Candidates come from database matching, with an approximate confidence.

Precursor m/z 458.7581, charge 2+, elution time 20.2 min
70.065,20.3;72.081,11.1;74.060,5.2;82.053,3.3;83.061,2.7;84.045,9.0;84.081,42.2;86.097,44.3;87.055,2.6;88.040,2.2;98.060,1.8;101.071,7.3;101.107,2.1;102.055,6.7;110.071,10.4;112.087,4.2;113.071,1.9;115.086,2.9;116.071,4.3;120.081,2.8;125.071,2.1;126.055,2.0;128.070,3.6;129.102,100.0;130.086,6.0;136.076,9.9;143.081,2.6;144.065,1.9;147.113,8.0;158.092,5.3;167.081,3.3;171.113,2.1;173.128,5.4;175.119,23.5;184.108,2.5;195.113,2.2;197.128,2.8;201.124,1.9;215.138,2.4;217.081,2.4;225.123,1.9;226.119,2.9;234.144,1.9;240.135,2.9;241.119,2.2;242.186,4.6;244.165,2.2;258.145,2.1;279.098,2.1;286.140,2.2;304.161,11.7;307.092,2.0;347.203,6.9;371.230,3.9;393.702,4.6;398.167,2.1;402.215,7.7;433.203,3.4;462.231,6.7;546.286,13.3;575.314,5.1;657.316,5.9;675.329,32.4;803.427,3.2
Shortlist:
1) LKEIEER 0.98
Chemical formula: C39H69N11O14
Calculated monoisotopic mass: 915.5025 Da
Share of listed intensity explained: 45%
Cleavages seen: 6 of 6
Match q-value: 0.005
Protein: Heat shock protein 104 (HSP104, P31539)
Observed mass: 915.502 Da
Stretches of unproven order: none
Peaks accounted for:
175.119 → y1
304.161 → y2
433.203 → y3
546.286 → y4
675.329 → y5
803.427 → y6
402.215 → y6(2+)
242.186 → b2
371.230 → b3
158.092 → y1-NH3
657.316 → y5-H2O
393.702 → y6-NH3(2+)
234.144 → b4-NH3(2+)
84.045 → immonium E-H2O
84.081 → immonium K-NH3
86.097 → immonium L/I
101.107 → immonium K
102.055 → immonium E
112.087 → immonium R-NH3

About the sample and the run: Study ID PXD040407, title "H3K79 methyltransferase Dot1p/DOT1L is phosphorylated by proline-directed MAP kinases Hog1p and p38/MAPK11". The material is from Saccharomyces cerevisiae. Experimental condition: material: purified Dot1p protein (gel band). The protein sample was treated with trypsin for digestion. Instrument used: Q Exactive HF.